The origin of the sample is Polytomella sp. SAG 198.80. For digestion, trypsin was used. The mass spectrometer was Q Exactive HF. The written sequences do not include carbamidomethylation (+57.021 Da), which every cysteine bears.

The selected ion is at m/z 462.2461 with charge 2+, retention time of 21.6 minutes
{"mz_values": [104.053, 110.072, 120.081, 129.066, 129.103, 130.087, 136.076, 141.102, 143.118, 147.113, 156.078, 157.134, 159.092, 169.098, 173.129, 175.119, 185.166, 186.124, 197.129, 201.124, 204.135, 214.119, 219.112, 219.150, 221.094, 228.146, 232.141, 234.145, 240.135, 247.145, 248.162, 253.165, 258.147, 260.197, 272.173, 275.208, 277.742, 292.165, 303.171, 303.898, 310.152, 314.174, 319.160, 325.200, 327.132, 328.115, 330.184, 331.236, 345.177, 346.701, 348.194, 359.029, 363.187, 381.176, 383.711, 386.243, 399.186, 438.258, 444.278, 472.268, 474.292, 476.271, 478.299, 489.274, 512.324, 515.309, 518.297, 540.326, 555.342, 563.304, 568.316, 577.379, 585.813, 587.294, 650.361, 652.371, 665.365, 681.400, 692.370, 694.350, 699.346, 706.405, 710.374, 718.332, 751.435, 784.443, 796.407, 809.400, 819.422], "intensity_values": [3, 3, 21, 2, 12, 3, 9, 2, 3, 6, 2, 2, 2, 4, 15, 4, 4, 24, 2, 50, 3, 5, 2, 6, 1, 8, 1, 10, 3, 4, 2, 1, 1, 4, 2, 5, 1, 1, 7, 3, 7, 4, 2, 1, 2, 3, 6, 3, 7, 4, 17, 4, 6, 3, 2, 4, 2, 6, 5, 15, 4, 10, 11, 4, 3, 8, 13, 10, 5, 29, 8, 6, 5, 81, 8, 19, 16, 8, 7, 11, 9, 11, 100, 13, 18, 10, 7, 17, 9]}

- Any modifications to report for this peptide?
  No, none to report.

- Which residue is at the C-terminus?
  Lysine, i.e. K.

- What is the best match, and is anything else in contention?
  1. NVFSLESK (prob. 0.99)

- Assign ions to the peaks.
  120.081	imm. F
129.103	y1-H2O
130.087	y1-NH3
147.113	y1
186.124	a2
214.119	b2
234.145	y2
330.184	internal FSL-H2O
345.177	y3-H2O
348.194	internal FSL
363.187	y3
476.271	y4
563.304	y5
692.370	y6-H2O
710.374	y6

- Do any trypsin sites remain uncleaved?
  No missed sites.

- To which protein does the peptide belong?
  Uncharacterized protein (PPAR00522_LOCUS6464, A0A7S0YH17, Polytomella parva), residues 35 to 42.

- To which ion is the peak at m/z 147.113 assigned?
  That peak, m/z 147.113, is y1: the last residue (K), charge 1+.

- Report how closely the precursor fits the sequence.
  The calculated value is m/z 462.2453, and the resulting error is +1.8 ppm.